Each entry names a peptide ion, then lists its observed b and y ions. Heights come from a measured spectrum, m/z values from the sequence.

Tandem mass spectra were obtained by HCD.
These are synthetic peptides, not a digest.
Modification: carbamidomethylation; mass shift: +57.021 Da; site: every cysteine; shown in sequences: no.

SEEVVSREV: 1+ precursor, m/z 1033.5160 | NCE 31
217.08	26	b2
346.12	100	b3
403.23	22	y3
445.19	75	b4
490.26	13	y4
544.26	24	b5
589.33	15	y5
688.40	59	y6
787.39	41	b7
817.44	73	y7
916.44	30	b8

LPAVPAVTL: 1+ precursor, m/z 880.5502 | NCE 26
211.14	2	b2
233.15	1	y2
282.18	9	b3
332.22	3	y3
381.25	31	b4
478.30	2	b5
500.31	100	y5
549.34	12	b6
599.38	7	y6
648.41	32	b7
670.41	1	y7
749.46	9	b8
767.47	5	y8

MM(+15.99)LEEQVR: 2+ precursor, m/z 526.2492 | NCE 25
175.12	6	y1
274.19	3	y2
279.08	50	b2
387.21	1	y6^2
392.17	10	b3
402.25	6	y3
460.73	24	y7^2
521.21	5	b4
531.29	18	y4
650.25	1	b5
660.33	33	y5
773.42	100	y6
778.31	1	b6
877.38	2	b7
920.45	13	y7

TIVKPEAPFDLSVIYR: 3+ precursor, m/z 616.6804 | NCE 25
175.12	12	y1
215.14	64	b2
314.21	12	b3
338.18	15	y2
418.75	21	b8^2
451.27	40	y3
549.80	22	b10^2
550.33	40	y4
555.30	39	y9^2
637.37	100	y5
703.87	22	y12^2
739.43	52	b7
750.45	26	y6
767.92	9	y13^2
817.45	45	y14^2
865.48	31	y7
1012.55	11	y8
1098.58	26	b10

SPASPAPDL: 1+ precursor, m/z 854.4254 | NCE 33
132.10	1	y1
185.09	11	b2
247.13	3	y2
256.13	29	b3
343.16	25	b4
344.18	100	y3
415.22	10	y4
440.21	5	b5
511.25	18	b6
512.27	25	y5
599.30	7	y6
608.30	1	b7
670.34	1	y7
723.33	1	b8
767.39	1	y8

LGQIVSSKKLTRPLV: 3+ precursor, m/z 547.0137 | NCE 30
118.09	5	y1
171.11	11	b2
231.17	2	y2
299.17	21	b3
328.22	4	y3
413.78	3	y7^2
521.34	6	y9^2
564.86	20	y10^2
585.37	7	y5
614.39	42	y11^2
670.93	55	y12^2
698.46	9	y6
734.96	32	y13^2
763.47	100	y14^2
826.55	5	y7

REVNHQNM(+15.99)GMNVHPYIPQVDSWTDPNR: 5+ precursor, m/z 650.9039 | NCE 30
175.12	16	y1
193.61	2	y3^2
382.69	6	b6^2
386.21	100	y3
394.69	3	y6^2
439.71	3	b7^2
499.26	4	b4
501.24	23	y4
513.23	2	b8^2
521.90	10	b13^3
554.25	8	b14^3
602.29	66	y5
608.61	24	b15^3
636.32	7	b5
646.30	59	b16^3
664.29	7	b11^2
713.82	11	b12^2
721.34	21	b18^3
782.35	25	b13^2
788.37	17	y6
875.40	19	y7
912.41	12	b15^2
968.95	29	b16^2
990.43	14	y8
1081.50	9	b18^2
1089.50	3	y9

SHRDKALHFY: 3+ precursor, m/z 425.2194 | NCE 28
182.08	49	y1
225.10	5	b2
248.62	5	b4^2
312.66	6	b5^2
329.15	18	y2
381.20	2	b3
473.25	100	b8^2
496.23	6	b4
525.28	3	y8^2
546.79	22	b9^2
579.29	2	y4
593.81	3	y9^2
624.32	3	b5
650.33	4	y5
808.44	4	b7

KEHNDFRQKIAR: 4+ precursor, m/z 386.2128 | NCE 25
175.12	16	y1
180.12	9	y3^2
246.16	36	y2
306.86	100	y7^3
359.24	19	y3
428.90	26	y10^3
459.79	47	y7^2
471.92	23	y11^3
517.30	23	y8^2
574.32	36	y9^2
592.30	13	b9^2
624.27	13	b5

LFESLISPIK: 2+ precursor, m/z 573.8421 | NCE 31
147.11	11	y1
260.20	2	y2
261.16	51	b2
357.25	25	y3
390.20	7	b3
444.28	33	y4
477.23	4	b4
517.30	4	y9^2
557.37	25	y5
590.32	4	b5
670.45	11	y6
757.48	51	y7
790.43	3	b7
886.52	100	y8
1033.59	23	y9